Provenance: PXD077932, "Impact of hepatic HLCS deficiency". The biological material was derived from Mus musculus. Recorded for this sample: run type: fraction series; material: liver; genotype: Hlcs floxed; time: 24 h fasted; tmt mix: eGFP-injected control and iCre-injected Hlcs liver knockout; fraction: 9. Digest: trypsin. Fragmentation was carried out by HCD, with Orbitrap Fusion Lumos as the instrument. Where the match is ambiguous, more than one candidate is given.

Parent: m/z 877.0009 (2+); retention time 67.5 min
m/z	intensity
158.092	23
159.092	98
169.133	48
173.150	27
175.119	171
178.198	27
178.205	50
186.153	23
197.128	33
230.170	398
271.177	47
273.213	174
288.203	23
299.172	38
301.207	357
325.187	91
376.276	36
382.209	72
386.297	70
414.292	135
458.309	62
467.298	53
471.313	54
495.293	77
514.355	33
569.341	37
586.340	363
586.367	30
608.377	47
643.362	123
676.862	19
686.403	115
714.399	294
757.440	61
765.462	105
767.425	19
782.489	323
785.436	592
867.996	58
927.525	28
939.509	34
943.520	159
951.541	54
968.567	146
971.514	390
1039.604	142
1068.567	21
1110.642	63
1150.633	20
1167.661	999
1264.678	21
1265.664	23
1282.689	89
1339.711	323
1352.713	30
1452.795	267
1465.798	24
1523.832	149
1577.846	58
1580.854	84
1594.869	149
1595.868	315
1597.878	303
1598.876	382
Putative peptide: [TMT6plex]-ALGDGAAWPVQGLIR [confident]
Cleavages seen: 14 of 14
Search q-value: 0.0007
Species: Mus musculus
Termini: one end was not made by the enzyme
Explained peaks:
- y11, 1167.661
- b7, 785.436
- tag ion, 230.170
- b8, 971.514
- b4, 586.340
- b1, 301.207
- y13, 1339.711
- y7, 782.489
- b6, 714.399
- y14, 1452.795
- a1, 273.213
- y1, 175.119
- a8, 943.520
- y8, 968.567
- y9, 1039.604
- b2, 414.292
- b5, 643.362
- a6, 686.403
- y7-NH3, 765.462
- Imm-W, 159.092
- internal PVQ, 325.187
- y12, 1282.689
- internal PVQGL, 495.293
- internal PVQG, 382.209
- a2, 386.297
- y10, 1110.642
- y4, 458.309
- a7, 757.440
- precursor-H2O²⁺, 867.996
- y8-NH3, 951.541
- b3, 471.313
- internal PV-CO, 169.133
- internal PVQGLI, 608.377
- y2-NH3, 271.177
- internal QGL, 299.172
- y5-NH3, 569.341
- internal PV, 197.128
- y5, 586.367
- b12, 1352.713
- b13, 1465.798
- y1-NH3, 158.092
- y12-NH3, 1265.664
- y2, 288.203
- b9, 1068.567
- y12-H2O, 1264.678
- y11-NH3, 1150.633
- b7-H2O, 767.425